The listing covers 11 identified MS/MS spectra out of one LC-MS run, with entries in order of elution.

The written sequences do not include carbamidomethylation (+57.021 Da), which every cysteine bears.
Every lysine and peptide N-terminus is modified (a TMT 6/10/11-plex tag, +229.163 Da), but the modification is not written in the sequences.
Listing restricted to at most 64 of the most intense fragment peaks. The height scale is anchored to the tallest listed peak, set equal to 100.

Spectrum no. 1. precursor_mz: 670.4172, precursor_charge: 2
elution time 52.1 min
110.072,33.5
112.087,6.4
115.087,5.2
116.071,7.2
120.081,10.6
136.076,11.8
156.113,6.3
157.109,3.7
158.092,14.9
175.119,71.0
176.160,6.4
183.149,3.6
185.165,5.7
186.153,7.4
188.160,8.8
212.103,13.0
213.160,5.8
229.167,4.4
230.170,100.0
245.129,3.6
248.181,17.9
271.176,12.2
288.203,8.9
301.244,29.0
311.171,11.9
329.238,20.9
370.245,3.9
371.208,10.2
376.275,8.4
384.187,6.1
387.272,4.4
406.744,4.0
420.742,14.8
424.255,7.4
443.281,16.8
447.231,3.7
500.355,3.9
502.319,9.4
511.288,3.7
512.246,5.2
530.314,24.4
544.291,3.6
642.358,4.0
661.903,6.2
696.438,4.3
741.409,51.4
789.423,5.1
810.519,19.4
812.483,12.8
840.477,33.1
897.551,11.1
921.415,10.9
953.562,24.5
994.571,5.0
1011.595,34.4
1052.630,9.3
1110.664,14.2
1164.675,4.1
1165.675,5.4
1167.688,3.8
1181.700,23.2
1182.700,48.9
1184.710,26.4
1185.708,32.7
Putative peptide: VNSPNVLVLR 99%
Modifications: only the fixed ones
From protein: Glucose-6-phosphate 1-dehydrogenase (zwf, P29686)
Taxon: Synechococcus elongatus
Precursor neutral mass: 1338.820 Da
Fragment ions: 175.119 y1 | 288.203 y2 | 387.272 y3 | 500.355 y4 | 810.519 y7 | 897.551 y8 | 1011.595 y9 | 329.238 b1 | 443.281 b2 | 530.314 b3 | 741.409 b5 | 840.477 b6 | 953.562 b7 | 1052.630 b8 | 157.109 y1-H2O | 158.092 y1-NH3 | 271.176 y2-NH3 | 370.245 y3-NH3 | 696.438 y6-NH3 | 994.571 y9-NH3 | 301.244 a1 | 502.319 a3 | 812.483 a6 | 661.903 p-NH3++ | 185.165 VL-CO internal | 212.103 PN internal | 213.160 VL internal | 311.171 PNV internal | 424.255 PNVL internal | 112.087 immonium R-NH3 | 230.170 tag ion
Likely co-fragmented peptide: GQEFDDHYFGAIPER/3 at m/z 670.66, with 544.291 b3 | 642.358 y6 | 789.423 y7 | 921.415 b6

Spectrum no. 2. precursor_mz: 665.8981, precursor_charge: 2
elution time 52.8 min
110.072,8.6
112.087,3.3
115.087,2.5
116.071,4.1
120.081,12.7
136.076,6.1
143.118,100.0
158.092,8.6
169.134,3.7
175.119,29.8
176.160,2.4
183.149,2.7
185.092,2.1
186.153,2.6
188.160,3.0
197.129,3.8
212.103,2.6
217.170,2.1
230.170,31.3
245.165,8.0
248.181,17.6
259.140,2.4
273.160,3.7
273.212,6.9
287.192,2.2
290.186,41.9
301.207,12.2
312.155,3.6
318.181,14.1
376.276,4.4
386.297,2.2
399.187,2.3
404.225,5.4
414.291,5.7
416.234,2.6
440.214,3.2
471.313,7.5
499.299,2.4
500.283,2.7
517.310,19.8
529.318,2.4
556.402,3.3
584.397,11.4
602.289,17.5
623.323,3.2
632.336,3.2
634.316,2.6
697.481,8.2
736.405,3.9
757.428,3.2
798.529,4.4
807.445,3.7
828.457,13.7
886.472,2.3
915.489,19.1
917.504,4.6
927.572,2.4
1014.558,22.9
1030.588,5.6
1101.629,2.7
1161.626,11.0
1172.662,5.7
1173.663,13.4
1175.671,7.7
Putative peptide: ALGLLTEQTR 99%
Modifications: only the fixed ones
Precursor neutral mass: 1329.782 Da
Fragment ions: 175.119 y1 | 404.225 y3 | 634.316 y5 | 917.504 y8 | 1030.588 y9 | 301.207 b1 | 414.291 b2 | 471.313 b3 | 584.397 b4 | 697.481 b5 | 798.529 b6 | 927.572 b7 | 158.092 y1-NH3 | 259.140 y2-NH3 | 273.212 a1 | 386.297 a2 | 556.402 a4 | 112.087 immonium R-NH3 | 230.170 tag ion

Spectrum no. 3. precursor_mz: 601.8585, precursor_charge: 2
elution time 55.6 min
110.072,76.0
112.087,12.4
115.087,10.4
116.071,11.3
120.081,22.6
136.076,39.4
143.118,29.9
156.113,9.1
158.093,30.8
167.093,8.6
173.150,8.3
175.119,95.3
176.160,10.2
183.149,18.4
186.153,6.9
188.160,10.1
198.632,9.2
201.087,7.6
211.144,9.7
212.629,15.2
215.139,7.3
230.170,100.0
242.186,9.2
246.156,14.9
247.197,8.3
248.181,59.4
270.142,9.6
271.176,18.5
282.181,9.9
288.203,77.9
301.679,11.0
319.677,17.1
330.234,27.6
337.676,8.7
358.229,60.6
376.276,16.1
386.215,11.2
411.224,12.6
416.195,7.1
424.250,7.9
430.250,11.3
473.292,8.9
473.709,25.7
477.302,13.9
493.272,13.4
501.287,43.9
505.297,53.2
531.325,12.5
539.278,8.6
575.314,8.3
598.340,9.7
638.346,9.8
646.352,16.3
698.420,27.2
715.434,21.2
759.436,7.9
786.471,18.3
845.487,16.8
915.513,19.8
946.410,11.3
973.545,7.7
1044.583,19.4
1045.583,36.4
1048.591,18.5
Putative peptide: QFPIAELR 99%
Modifications: only the fixed ones
From protein: Aspartate-semialdehyde dehydrogenase (asd, Q31M41)
Taxon: Synechococcus elongatus
Precursor neutral mass: 1201.702 Da
Fragment ions: 175.119 y1 | 288.203 y2 | 698.420 y6 | 845.487 y7 | 358.229 b1 | 505.297 b2 | 715.434 b4 | 786.471 b5 | 915.513 b6 | 158.093 y1-NH3 | 271.176 y2-NH3 | 330.234 a1 | 477.302 a2 | 282.181 PIA internal | 411.224 PIAE internal | 112.087 immonium R-NH3 | 120.081 immonium F | 230.170 tag ion

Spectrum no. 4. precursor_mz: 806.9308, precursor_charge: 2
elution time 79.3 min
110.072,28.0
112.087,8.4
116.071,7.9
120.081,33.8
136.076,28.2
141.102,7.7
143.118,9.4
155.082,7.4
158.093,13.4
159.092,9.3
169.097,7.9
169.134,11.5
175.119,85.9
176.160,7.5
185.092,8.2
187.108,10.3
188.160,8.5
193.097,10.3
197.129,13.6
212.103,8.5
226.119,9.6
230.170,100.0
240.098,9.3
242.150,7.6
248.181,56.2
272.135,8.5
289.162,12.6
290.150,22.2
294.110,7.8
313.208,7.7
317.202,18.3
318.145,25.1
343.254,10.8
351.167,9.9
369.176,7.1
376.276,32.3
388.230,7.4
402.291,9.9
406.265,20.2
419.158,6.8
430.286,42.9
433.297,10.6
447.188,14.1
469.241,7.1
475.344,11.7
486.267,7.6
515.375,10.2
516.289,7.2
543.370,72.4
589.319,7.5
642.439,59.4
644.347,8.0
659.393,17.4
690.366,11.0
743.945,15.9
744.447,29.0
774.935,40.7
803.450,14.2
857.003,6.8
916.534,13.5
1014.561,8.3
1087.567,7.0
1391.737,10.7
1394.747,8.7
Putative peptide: M(ox)FETILFPVDR 90%
Modifications: oxidation on M1
From protein: UspA domain-containing protein (Synpcc7942_1115, Q31P74)
Taxon: Synechococcus elongatus
Precursor neutral mass: 1611.847 Da
Fragment ions: 175.119 y1 | 290.150 y2 | 486.267 y4 | 158.093 y1-NH3 | 272.135 y2-H2O | 469.241 y4-NH3 | 589.319 b3-CH4SO | 690.366 b4-CH4SO | 803.450 b5-CH4SO | 916.534 b6-CH4SO | 774.935 p-CH4SO++ | 112.087 immonium R-NH3 | 120.081 immonium F | 230.170 tag ion

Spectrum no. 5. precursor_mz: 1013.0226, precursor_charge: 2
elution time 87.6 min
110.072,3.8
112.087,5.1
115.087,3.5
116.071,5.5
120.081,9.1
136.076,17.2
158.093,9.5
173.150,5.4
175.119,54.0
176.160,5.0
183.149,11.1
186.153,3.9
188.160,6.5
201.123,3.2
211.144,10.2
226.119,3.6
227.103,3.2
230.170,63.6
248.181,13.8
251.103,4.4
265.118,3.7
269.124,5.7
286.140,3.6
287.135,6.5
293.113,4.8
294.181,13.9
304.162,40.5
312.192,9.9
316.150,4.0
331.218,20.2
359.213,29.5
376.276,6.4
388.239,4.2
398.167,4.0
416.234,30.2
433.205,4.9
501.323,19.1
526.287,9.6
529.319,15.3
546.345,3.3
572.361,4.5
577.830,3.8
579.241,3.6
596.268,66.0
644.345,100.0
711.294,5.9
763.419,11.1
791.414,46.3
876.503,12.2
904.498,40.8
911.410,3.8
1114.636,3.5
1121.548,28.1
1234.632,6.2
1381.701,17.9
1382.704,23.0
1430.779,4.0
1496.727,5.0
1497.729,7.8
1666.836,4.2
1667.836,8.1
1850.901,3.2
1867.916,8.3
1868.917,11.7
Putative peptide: EGIDFLPLTVDYEER 99%
Modifications: only the fixed ones
Precursor neutral mass: 2024.031 Da
Fragment ions: 175.119 y1 | 304.162 y2 | 433.205 y3 | 596.268 y4 | 711.294 y5 | 911.410 y7 | 1121.548 y9 | 1234.632 y10 | 1381.701 y11 | 1496.727 y12 | 1666.836 y14 | 359.213 b1 | 416.234 b2 | 529.319 b3 | 644.345 b4 | 791.414 b5 | 904.498 b6 | 1114.636 b8 | 158.093 y1-NH3 | 287.135 y2-NH3 | 579.241 y4-NH3 | 331.218 a1 | 388.239 a2 | 501.323 a3 | 763.419 a5 | 876.503 a6 | 183.149 LP-CO internal | 201.123 TV internal | 211.144 LP internal | 265.118 YE-CO internal | 286.140 GID internal | 293.113 YE internal | 294.181 PLT-H2O internal | 312.192 PLT internal | 316.150 TVD internal | 526.287 PLTVD internal | 112.087 immonium R-NH3 | 120.081 immonium F | 136.076 immonium Y | 230.170 tag ion | 1382.704 y11 isotope | 1497.729 y12 isotope | 1667.836 y14 isotope

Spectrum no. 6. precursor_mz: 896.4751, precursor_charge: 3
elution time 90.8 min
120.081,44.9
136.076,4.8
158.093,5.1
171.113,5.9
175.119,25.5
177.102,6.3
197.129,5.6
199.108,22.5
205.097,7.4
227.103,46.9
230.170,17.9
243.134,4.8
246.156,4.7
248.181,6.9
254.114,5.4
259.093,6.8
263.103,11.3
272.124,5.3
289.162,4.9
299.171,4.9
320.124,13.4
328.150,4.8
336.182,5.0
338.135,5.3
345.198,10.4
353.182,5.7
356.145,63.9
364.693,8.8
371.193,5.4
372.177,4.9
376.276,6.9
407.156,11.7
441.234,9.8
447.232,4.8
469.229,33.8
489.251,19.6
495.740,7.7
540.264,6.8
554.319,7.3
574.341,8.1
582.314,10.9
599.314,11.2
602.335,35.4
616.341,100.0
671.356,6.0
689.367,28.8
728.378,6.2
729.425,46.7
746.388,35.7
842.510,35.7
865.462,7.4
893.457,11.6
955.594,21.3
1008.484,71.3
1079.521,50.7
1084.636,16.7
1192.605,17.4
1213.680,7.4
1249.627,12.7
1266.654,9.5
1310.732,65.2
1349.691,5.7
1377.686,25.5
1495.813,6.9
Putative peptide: DGSLSGFDALGQPEELIIPSSVAR 99%
Modifications: only the fixed ones
From protein: Cell division protein FtsZ (ftsZ, O85785)
Taxon: Synechococcus elongatus
Precursor neutral mass: 2686.403 Da
Fragment ions: 175.119 y1 | 246.156 y2 | 616.341 y6 | 729.425 y7 | 842.510 y8 | 955.594 y9 | 1084.636 y10 | 1213.680 y11 | 1310.732 y12 | 1495.813 y14 | 345.198 b1 | 489.251 b3 | 602.335 b4 | 689.367 b5 | 746.388 b6 | 893.457 b7 | 1008.484 b8 | 1079.521 b9 | 1192.605 b10 | 1249.627 b11 | 1377.686 b12 | 158.093 y1-NH3 | 599.314 y6-NH3 | 671.356 b5-H2O | 728.378 b6-H2O | 574.341 a4 | 865.462 a7 | 1349.691 a12 | 171.113 LG internal | 177.102 GF-CO internal | 199.108 PE-CO internal | 205.097 GF internal | 227.103 PE internal | 243.134 EL internal | 254.114 PSS-H2O internal | 259.093 EE internal | 263.103 FD internal | 272.124 PSS internal | 299.171 LGQ internal | 320.124 GFD internal | 338.135 PEE-H2O internal | 356.145 PEE internal | 371.193 PSSV internal | 372.177 EEL internal | 407.156 SGFD internal | 469.229 PEEL internal | 582.314 PEELI internal | 120.081 immonium F | 230.170 tag ion

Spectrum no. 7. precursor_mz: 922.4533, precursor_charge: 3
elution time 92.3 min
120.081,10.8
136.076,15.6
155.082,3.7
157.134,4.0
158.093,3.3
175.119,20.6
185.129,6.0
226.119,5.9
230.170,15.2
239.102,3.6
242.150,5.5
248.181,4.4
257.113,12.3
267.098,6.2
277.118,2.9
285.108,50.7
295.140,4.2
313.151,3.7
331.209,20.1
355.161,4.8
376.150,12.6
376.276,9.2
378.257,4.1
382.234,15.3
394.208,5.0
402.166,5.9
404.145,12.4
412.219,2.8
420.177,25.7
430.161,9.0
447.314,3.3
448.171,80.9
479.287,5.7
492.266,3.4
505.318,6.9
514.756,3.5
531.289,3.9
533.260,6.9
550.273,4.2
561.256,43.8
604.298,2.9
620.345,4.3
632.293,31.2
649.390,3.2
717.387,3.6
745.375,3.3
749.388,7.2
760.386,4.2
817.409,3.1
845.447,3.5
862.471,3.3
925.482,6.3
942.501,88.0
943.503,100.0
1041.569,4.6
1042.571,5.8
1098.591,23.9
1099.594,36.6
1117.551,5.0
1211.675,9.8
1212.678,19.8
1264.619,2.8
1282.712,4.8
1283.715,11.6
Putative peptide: GMNLDGAGTAFYEFEAIEDEK 90%
Modifications: only the fixed ones
From protein: heme oxygenase (biliverdin-producing) (Synpcc7942_1858, Q9Z3G6)
Taxon: Synechococcus elongatus
Precursor neutral mass: 2764.338 Da
Fragment ions: 376.276 y1 | 505.318 y2 | 620.345 y3 | 749.388 y4 | 862.471 y5 | 760.386 b5 | 817.409 b6 | 1117.551 b10 | 1264.619 b11 | 845.447 y5-NH3 | 120.081 immonium F | 136.076 immonium Y | 230.170 tag ion

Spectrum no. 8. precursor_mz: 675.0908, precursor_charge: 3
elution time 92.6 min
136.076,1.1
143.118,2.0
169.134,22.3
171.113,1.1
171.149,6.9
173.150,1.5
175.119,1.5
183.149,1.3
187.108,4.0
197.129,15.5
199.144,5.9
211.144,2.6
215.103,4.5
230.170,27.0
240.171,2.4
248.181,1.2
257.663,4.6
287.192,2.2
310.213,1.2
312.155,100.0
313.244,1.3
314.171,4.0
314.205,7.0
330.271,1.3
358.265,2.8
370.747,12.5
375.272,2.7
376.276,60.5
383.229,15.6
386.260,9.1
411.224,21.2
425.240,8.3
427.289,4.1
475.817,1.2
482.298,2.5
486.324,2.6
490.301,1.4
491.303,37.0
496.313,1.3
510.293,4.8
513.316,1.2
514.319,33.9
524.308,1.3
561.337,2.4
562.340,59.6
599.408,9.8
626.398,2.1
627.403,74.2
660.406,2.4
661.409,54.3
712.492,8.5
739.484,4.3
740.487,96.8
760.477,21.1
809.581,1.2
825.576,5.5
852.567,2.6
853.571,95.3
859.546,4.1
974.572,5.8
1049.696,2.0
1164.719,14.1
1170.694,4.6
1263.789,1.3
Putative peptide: GVQLLLPVDVVVADK 99%
Modifications: only the fixed ones
Precursor neutral mass: 2022.251 Da
Fragment ions: 376.276 y1 | 491.303 y2 | 562.340 y3 | 661.409 y4 | 760.477 y5 | 859.546 y6 | 974.572 y7 | 1170.694 y9 | 287.192 b1 | 386.260 b2 | 514.319 b3 | 627.403 b4 | 740.487 b5 | 853.571 b6 | 1049.696 b8 | 1164.719 b9 | 1263.789 b10 | 496.313 b3-H2O | 358.265 a2 | 486.324 a3 | 599.408 a4 | 712.492 a5 | 825.576 a6 | 143.118 VA-CO internal | 169.134 PV-CO internal | 171.113 VA internal | 171.149 VV-CO internal | 183.149 LP-CO internal | 187.108 VD-CO internal | 197.129 PV internal | 199.144 VV internal | 211.144 LP internal | 215.103 VD internal | 310.213 LPV internal | 312.155 PVD internal | 314.171 VDV internal | 411.224 PVDV internal | 425.240 LPVD internal | 510.293 PVDVV internal | 230.170 tag ion

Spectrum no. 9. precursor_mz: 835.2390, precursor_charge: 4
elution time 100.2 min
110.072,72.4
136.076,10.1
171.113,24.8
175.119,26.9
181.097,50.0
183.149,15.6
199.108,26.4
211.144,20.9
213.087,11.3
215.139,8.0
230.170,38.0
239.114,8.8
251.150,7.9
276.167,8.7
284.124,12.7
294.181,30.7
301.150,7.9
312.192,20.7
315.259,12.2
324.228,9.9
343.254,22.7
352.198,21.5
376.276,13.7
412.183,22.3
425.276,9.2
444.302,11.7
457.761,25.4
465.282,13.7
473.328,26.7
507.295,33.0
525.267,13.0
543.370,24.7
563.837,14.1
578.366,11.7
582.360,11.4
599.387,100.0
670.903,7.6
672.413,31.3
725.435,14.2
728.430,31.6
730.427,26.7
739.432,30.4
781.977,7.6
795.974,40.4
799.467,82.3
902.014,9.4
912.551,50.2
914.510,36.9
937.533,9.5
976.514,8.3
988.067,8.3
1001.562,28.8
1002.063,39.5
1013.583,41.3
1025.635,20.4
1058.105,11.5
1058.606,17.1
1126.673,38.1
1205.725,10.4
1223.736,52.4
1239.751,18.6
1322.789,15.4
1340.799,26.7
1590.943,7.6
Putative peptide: LTVEQNVILTHIPDAQLPTLLAEPLLTR 99%
Modifications: only the fixed ones
From protein: Ferredoxin--nitrite reductase (nirA, P39661)
Taxon: Synechococcus elongatus
Precursor neutral mass: 3336.927 Da
Fragment ions: 175.119 y1 | 276.167 y2 | 599.387 y5 | 728.430 y6 | 799.467 y7 | 912.551 y8 | 1025.635 y9 | 1223.736 y11 | 343.254 b1 | 444.302 b2 | 543.370 b3 | 672.413 b4 | 914.510 b6 | 1013.583 b7 | 1126.673 b8 | 1239.751 b9 | 1340.799 b10 | 739.432 b11++ | 1590.943 b12 | 795.974 b12++ | 902.014 b14++ | 937.533 b15++ | 1001.562 b16++ | 1058.105 b17++ | 582.360 y5-NH3 | 1205.725 y11-H2O | 1322.789 b10-H2O | 730.427 b11-H2O++ | 315.259 a1 | 171.113 PT-CO internal | 181.097 PT-H2O internal | 183.149 IP-CO internal | 199.108 PT internal | 211.144 IP internal | 213.087 PD internal | 215.139 LT internal | 239.114 TH internal | 251.150 HI internal | 284.124 PDA internal | 294.181 LPT-H2O internal | 312.192 LPT internal | 324.228 PLL internal | 352.198 LTH internal | 412.183 PDAQ internal | 425.276 LPTL internal | 465.282 ILTH internal | 525.267 PDAQL internal | 110.072 immonium H | 230.170 tag ion | 1002.063 b16++ isotope | 1058.606 b17++ isotope

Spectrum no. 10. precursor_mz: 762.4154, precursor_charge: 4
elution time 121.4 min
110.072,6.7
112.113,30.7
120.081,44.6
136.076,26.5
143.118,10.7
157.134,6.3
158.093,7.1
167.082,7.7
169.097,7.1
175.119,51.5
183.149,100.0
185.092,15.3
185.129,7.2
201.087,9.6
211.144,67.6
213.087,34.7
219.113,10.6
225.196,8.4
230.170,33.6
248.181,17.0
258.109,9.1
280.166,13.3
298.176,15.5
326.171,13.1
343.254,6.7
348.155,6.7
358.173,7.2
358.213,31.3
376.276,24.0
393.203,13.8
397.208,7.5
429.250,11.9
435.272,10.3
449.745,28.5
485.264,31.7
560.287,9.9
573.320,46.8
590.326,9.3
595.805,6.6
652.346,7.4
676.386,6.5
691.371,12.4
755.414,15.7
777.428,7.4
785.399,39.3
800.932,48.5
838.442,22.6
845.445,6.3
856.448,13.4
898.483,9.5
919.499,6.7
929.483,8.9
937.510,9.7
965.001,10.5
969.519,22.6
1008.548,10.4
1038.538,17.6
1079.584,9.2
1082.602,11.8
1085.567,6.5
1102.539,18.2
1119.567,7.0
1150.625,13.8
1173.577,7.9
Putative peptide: ASGQPDLALIVSESDAIAAAVFTTSQVR 90%
Modifications: only the fixed ones
Precursor neutral mass: 3045.632 Da
Fragment ions: 175.119 y1 | 590.326 y5 | 691.371 y6 | 838.442 y7 | 937.510 y8 | 1008.548 y9 | 1079.584 y10 | 1150.625 y11 | 573.320 b4 | 785.399 b6 | 898.483 b7 | 969.519 b8 | 1082.602 b9 | 158.093 y1-NH3 | 919.499 y8-H2O | 326.171 PDL internal | 397.208 PDLA internal | 120.081 immonium F | 230.170 tag ion

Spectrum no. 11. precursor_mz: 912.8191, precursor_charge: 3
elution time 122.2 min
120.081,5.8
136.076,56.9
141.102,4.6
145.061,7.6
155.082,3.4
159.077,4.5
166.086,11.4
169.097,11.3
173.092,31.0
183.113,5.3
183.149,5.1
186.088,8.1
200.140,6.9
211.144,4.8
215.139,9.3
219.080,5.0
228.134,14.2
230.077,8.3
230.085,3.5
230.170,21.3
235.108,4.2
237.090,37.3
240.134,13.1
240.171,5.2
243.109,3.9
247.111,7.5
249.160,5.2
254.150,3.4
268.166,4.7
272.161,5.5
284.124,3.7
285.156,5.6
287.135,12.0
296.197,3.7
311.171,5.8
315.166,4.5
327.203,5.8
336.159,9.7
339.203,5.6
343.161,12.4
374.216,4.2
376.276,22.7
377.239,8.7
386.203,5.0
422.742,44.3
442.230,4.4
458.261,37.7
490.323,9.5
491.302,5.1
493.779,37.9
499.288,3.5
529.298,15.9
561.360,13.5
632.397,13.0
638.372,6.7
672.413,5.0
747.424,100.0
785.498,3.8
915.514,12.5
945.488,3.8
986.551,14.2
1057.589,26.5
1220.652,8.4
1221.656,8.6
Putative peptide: FLAADPAAAYITGQVINIDGGLVM(ox)A 90%
Modifications: oxidation on M24
From protein: 3-oxoacyl-[acyl-carrier-protein] reductase (Synpcc7942_0684, Q31QF3)
Taxon: Synechococcus elongatus
Precursor neutral mass: 2735.435 Da
Fragment ions: 237.090 y2 | 336.159 y3 | 377.239 b1 | 490.323 b2 | 561.360 b3 | 632.397 b4 | 747.424 b5 | 915.514 b7 | 986.551 b8 | 1057.589 b9 | 1220.652 b10 | 173.092 y2-CH4SO | 219.080 y2-H2O | 272.161 y3-CH4SO | 499.288 y6-CH4SO | 228.134 GGL internal | 230.077 DGG internal | 240.134 PAA internal | 284.124 ADP internal | 285.156 GQV internal | 287.135 TGQ internal | 311.171 PAAA internal | 327.203 VIN internal | 343.161 NID internal | 386.203 TGQV internal | 120.081 immonium F | 136.076 immonium Y | 230.170 tag ion | 1221.656 b10 isotope

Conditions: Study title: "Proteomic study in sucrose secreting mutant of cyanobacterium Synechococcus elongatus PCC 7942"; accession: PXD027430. organism=Synechococcus elongatus PCC 7942 = FACHB-805. Experimental condition: strain: PCC 7942. Digestion: trypsin. Instrument = Q Exactive HF.